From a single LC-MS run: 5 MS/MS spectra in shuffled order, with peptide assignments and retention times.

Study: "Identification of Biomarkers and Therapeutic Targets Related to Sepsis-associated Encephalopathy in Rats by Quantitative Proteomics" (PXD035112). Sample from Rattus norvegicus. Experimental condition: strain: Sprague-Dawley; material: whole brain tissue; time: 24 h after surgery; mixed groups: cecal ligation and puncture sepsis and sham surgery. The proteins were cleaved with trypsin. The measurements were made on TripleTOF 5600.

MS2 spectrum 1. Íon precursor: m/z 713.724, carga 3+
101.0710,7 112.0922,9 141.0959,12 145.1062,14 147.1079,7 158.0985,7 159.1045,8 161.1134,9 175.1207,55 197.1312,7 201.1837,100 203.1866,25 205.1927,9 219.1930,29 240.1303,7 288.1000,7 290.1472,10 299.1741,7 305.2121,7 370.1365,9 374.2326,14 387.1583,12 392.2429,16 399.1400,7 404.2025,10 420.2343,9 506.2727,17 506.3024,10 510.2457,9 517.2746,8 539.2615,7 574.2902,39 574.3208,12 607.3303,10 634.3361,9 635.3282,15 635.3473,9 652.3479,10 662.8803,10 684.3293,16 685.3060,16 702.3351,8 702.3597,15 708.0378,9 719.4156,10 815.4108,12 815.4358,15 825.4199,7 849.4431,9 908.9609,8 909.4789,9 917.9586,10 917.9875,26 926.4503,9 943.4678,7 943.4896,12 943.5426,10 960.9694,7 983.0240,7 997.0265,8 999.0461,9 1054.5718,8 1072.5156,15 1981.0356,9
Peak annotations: 175.1207 [y1]; 290.1472 [y2]; 517.2746 [y4]; 574.2902 [y5]; 702.3597 [y6]; 815.4358 [y7]; 943.4896 [y8]; 392.2429 [b1]; 635.3282 [b3]; 662.8803 [b6^2]; 719.4156 [b7^2]; 983.0240 [b12^2]; 387.1583 [y3-NH3]; 684.3293 [y6-H2O]; 607.3303 [a3]; 708.0378 [prec-NH3^3]; 299.1741 [internal LQG]; 101.0710 [immonium Q]; 305.2121 [whole tag]
Rank 1: (itraq8)-SNEK(itraq8)EQLQGLNDR, 0.99
Recorded at 9.1 min

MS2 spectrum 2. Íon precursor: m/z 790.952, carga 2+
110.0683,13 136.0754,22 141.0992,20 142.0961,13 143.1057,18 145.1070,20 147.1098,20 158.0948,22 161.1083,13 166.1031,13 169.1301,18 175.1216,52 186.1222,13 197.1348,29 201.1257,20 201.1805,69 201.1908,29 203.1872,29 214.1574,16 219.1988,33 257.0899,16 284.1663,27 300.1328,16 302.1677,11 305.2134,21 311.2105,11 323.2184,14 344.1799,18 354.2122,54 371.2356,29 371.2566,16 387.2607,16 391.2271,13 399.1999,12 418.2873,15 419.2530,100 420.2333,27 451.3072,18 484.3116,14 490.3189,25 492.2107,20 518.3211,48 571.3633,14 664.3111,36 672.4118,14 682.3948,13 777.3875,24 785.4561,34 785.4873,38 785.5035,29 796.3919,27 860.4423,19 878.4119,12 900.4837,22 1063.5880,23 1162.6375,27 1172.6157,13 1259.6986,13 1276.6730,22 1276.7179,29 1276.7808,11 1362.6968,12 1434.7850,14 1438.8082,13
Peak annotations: 175.1216 [y1]; 371.2356 [y3]; 571.3633 [y5]; 672.4118 [y6]; 785.4873 [y7]; 1063.5880 [y9]; 1162.6375 [y10]; 419.2530 [b1]; 518.3211 [b2]; 158.0948 [y1-NH3]; 354.2122 [y3-NH3]; 136.0754 [immonium Y]; 305.2134 [whole tag]
Rank 1: (itraq8)-NVYDLTSIPVR, 0.99
Recorded at 31.7 min

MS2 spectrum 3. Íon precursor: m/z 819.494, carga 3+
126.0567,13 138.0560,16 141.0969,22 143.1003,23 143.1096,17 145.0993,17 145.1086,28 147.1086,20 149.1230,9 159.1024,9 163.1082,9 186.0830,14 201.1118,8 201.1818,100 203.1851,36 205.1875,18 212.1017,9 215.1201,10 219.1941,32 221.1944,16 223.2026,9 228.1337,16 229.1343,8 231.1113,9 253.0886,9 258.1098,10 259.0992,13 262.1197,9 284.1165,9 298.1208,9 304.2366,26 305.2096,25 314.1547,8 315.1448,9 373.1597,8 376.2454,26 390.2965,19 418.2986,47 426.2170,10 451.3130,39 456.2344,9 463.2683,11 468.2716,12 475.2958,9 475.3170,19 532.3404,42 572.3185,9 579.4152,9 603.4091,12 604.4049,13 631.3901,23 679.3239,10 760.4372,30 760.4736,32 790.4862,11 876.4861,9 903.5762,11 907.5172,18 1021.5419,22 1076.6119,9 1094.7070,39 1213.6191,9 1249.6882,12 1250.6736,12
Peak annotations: 451.3130 [y1]; 1094.7070 [y4]; 604.4049 [y5^2]; 418.2986 [b1]; 475.3170 [b2]; 532.3404 [b3]; 760.4372 [b5]; 907.5172 [b6]; 1021.5419 [b7]; 1249.6882 [b9]; 390.2965 [a1]; 305.2096 [whole tag]
Rank 1: (itraq8)-LGGVEFNIDLPNK(itraq8)K(itraq8), 0.99
Recorded at 38.0 min

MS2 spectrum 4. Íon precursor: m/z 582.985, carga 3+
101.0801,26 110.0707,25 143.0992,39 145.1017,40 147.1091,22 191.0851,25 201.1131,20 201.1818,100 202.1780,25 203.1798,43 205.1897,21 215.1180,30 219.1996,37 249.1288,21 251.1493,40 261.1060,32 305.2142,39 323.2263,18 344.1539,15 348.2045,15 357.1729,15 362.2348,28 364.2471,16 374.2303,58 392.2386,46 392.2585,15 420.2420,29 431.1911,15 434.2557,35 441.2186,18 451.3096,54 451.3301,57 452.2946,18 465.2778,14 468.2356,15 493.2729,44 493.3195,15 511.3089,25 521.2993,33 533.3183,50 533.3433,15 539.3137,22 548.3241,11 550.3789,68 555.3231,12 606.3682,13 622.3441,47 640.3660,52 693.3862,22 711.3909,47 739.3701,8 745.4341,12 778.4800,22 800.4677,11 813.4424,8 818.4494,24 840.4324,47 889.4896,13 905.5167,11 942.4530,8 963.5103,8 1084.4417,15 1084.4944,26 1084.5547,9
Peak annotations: 451.3096 [y1]; 550.3789 [y2]; 778.4800 [y4]; 392.2386 [b1]; 539.3137 [b2]; 640.3660 [b3]; 711.3909 [b4]; 840.4324 [b5]; 1084.4944 [b7]; 533.3433 [y2-NH3]; 521.2993 [b2-H2O]; 622.3441 [b3-H2O]; 693.3862 [b4-H2O]; 364.2471 [a1]; 511.3089 [a2]
Rank 1: (itraq8)-SFTAEEDIVK(itraq8), 0.99
Recorded at 21.5 min

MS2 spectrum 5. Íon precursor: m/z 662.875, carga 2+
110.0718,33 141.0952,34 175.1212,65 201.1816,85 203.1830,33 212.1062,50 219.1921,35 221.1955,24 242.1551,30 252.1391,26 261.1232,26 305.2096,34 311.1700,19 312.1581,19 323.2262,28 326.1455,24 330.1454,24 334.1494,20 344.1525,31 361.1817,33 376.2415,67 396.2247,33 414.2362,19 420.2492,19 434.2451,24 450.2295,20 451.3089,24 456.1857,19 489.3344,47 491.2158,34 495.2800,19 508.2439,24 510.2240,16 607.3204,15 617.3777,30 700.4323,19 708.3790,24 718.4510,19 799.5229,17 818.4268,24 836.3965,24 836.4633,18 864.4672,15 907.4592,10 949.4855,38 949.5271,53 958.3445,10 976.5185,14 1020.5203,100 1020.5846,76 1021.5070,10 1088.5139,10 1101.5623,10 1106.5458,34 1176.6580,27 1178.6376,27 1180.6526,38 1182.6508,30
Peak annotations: 175.1212 [y1]; 361.1817 [y3]; 508.2439 [y4]; 607.3204 [y5]; 708.3790 [y6]; 949.5271 [y8]; 489.3344 [b2]; 718.4510 [b4]; 344.1525 [y3-NH3]; 491.2158 [y4-NH3]; 818.4268 [y7-H2O]; 700.4323 [b4-H2O]
Rank 1: (itraq8)-AIQTVFGER, 0.99
Recorded at 26.0 min